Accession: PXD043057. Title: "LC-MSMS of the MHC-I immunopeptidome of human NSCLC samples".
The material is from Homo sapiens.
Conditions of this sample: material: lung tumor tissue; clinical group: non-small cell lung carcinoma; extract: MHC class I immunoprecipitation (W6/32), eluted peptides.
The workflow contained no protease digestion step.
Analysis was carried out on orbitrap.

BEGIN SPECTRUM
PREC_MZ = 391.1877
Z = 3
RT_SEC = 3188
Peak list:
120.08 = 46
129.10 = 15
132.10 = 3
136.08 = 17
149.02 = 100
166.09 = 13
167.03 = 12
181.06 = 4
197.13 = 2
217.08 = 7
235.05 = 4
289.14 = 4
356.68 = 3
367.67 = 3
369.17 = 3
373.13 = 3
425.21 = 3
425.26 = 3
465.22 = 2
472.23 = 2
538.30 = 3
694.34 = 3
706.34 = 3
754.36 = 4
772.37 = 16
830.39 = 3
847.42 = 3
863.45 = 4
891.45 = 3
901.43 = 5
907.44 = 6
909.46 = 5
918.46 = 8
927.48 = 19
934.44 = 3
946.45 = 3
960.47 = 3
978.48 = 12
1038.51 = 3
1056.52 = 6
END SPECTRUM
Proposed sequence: DENRTRYAF
Match probability: 0.98
Modifications: none; Precursor error: -0.4 ppm; Matched intensity: 37%; Bond coverage: 4 of 8; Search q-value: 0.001; Protein match: RNA-binding protein 12B (RBM12B, Q8IXT5); Measured neutral mass: 1170.541 Da
Explained peaks:
imm F	120.08
imm Y	136.08
y1	166.09
a2	217.08
b6-H2O	754.36
b6	772.37
y7-H2O	909.46
y7	927.48
y8-H2O	1038.51
y8	1056.52